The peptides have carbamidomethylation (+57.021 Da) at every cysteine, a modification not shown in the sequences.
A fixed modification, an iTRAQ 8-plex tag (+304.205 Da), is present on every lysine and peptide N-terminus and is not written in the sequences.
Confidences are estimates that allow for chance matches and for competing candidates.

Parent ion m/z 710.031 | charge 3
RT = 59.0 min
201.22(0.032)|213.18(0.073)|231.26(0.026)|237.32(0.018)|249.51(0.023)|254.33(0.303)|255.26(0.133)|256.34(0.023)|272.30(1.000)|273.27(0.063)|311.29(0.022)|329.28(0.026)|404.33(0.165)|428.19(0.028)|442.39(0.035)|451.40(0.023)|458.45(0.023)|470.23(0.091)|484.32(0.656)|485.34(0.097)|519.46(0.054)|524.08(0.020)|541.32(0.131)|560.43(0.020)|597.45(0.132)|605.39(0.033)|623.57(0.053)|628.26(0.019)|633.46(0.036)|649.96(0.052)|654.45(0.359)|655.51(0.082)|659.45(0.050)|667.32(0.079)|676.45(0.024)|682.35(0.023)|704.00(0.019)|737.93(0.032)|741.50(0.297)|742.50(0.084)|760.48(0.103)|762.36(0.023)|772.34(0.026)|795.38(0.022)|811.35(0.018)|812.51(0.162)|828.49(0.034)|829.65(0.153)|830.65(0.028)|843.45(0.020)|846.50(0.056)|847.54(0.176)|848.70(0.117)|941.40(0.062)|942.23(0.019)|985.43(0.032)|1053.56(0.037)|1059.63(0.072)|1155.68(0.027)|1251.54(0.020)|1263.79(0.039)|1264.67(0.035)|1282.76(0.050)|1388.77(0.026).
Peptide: VDLAGSPDQEASGLPDPR
Conf.: confident, 99%
Chemical formula: C83[13C]7H146N25[15N]O33 | Bond coverage: 12 of 17 | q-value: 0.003 | Protein match: G-protein-signaling modulator 1 (Gpsm1, Q9R080) | Position in protein: 648-665 | Measured neutral mass: 2127.071 Da | Residues whose order the peaks leave open: L3-G5, P7-D8, P15-D16, P17-R18
Matched peaks:
201.22(0.032) "n/a"|213.18(0.073) "n/a"|231.26(0.026) "n/a"|237.32(0.018) "n/a"|249.51(0.023) "n/a"|254.33(0.303) "y2-H2O+"|255.26(0.133) "n/a"|256.34(0.023) "n/a"|272.30(1.000) "y2+"|273.27(0.063) "n/a"|311.29(0.022) "n/a"|329.28(0.026) "n/a"|404.33(0.165) "b1+"|428.19(0.028) "n/a"|442.39(0.035) "n/a"|451.40(0.023) "n/a"|458.45(0.023) "n/a"|470.23(0.091) "n/a"|484.32(0.656) "y4+"|485.34(0.097) "y4+ isotope"|519.46(0.054) "b2+"|524.08(0.020) "n/a"|541.32(0.131) "n/a"|560.43(0.020) "n/a"|597.45(0.132) "y5+"|605.39(0.033) "n/a"|623.57(0.053) "n/a"|628.26(0.019) "n/a"|633.46(0.036) "n/a"|649.96(0.052) "b10-H2O++"|654.45(0.359) "y6+"|655.51(0.082) "y6+ isotope"|659.45(0.050) "n/a"|667.32(0.079) "n/a"|676.45(0.024) "n/a"|682.35(0.023) "n/a"|704.00(0.019) "n/a"|737.93(0.032) "b12++"|741.50(0.297) "y7+"|742.50(0.084) "n/a"|760.48(0.103) "b5+"|762.36(0.023) "n/a"|772.34(0.026) "n/a"|795.38(0.022) "y8-NH3+"|811.35(0.018) "n/a"|812.51(0.162) "y8+"|828.49(0.034) "n/a"|829.65(0.153) "b6-H2O+"|830.65(0.028) "b6-H2O+ isotope"|843.45(0.020) "n/a"|846.50(0.056) "n/a"|847.54(0.176) "b6+"|848.70(0.117) "b6+ isotope"|941.40(0.062) "y9+"|942.23(0.019) "y9+ isotope"|985.43(0.032) "n/a"|1053.56(0.037) "n/a"|1059.63(0.072) "b8+"|1155.68(0.027) "n/a"|1251.54(0.020) "n/a"|1263.79(0.039) "n/a"|1264.67(0.035) "n/a"|1282.76(0.050) "n/a"|1388.77(0.026) "n/a".

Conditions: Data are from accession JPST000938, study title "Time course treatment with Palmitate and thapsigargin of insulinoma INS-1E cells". Sample organism: Rattus rattus. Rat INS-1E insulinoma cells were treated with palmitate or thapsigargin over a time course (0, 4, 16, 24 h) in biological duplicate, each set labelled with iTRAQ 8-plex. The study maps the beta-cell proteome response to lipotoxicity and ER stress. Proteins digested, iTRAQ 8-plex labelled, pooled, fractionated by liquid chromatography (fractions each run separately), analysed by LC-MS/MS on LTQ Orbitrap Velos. Sample conditions: material: INS-1E insulinoma cells; strain: INS-1E. The digesting enzyme was trypsin. Instrument = LTQ Orbitrap Velos; fragmentation = CID. Fragment m/z values are accurate only to about 0.5.